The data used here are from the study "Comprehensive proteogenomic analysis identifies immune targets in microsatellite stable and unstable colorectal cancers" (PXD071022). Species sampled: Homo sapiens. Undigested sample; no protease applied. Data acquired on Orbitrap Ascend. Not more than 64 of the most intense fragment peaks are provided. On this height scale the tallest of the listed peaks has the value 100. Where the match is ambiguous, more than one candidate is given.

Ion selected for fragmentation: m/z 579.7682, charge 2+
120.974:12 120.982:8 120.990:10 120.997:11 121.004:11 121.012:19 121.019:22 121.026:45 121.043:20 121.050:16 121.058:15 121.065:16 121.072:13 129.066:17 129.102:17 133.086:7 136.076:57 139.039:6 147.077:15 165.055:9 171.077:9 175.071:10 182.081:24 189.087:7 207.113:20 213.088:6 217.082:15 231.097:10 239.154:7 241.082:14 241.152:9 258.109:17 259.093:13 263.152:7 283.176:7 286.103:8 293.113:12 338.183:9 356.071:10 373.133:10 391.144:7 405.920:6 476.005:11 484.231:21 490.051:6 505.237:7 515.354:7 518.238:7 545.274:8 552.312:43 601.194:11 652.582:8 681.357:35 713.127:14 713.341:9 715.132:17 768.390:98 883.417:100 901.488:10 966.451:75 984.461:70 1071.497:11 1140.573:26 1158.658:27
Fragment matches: imm(Y) 136.076; a2 147.077; ST-H2O internal 171.077; b2 175.071; y1 182.081; ST internal 189.087; ET-H2O internal 213.088; TD internal 217.082; ET internal 231.097; b3-H2O 258.109; y2 338.183; b4-H2O 373.133; b4 391.144; y4 552.312; y5 681.357; y6 768.390; y7 883.417; y8-H2O 966.451; y8 984.461; y9 1071.497
Top hit: SSTDSETLRY
Confidence in the match: confident, 99%
Modifications: none
Chemical formula: C47H75N13O21
Calculated mass: 1157.5200 Da
Mass error: +1.6 ppm
Explained intensity: 52%
Bonds covered: 8 of 9
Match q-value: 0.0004
Source protein: Synaptotagmin-like protein 2 (SYTL2, Q9HCH5)
Organism: Homo sapiens